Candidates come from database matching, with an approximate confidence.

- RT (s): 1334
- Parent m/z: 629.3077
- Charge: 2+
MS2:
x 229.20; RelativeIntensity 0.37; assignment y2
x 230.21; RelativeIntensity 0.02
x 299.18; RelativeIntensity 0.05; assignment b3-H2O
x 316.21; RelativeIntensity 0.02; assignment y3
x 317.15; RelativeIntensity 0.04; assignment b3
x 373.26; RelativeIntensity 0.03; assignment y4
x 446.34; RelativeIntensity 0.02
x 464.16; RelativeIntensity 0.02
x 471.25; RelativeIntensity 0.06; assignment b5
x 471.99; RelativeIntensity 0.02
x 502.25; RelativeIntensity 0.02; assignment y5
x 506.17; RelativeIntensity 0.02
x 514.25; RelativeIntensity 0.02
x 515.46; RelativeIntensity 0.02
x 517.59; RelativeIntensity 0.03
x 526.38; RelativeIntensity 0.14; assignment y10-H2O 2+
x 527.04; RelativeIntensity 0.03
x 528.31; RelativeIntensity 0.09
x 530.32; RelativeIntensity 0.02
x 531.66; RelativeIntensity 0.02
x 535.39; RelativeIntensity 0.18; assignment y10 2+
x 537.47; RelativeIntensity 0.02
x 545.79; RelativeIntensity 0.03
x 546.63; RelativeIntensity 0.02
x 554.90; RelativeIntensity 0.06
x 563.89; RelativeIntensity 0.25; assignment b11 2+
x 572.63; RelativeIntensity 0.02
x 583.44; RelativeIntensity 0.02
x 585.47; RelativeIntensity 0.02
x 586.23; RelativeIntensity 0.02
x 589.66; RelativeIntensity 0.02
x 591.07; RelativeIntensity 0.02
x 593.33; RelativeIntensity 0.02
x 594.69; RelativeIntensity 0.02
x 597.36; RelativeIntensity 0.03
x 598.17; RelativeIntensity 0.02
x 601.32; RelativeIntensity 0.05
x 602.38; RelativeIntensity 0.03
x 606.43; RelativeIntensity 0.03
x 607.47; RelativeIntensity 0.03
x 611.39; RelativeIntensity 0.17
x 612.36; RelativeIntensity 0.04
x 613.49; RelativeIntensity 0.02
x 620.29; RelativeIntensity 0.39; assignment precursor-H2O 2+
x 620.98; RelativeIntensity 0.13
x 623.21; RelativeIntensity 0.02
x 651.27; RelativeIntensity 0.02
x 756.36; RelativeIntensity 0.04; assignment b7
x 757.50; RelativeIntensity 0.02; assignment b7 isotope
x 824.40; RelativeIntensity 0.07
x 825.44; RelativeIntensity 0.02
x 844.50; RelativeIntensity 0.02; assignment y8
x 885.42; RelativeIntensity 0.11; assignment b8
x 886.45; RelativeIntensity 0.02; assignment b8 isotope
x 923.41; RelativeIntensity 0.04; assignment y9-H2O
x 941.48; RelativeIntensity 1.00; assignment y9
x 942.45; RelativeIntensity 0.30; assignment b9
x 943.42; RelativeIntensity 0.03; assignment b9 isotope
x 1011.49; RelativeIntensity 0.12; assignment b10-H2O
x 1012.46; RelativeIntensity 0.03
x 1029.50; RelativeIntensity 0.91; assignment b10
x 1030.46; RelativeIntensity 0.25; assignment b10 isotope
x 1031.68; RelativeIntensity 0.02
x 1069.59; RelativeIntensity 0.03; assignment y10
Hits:
1. STQPGREEGSPL | confident
Elemental formula: C51H84N16O21
Monoisotopic mass: 1256.5997 Da
Error: +0.9 ppm
Share of listed intensity explained: 77%
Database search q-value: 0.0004
Protein match: Amino acid transporter heavy chain SLC3A2 (SLC3A2, P08195)
Organism: Homo sapiens
Precursor neutral mass: 1256.601 Da
Order taken from the database: S1-T2, R6-E7

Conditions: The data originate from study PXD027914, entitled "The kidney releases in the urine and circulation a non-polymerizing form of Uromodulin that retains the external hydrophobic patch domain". The sample material stems from Homo sapiens. Sample conditions: method: Orbitrap Fusion Lumos, chymotrypsin digest, CID. Digest: chymotrypsin. Frag. method: CID. Fragment tolerance: 0.5 m/z.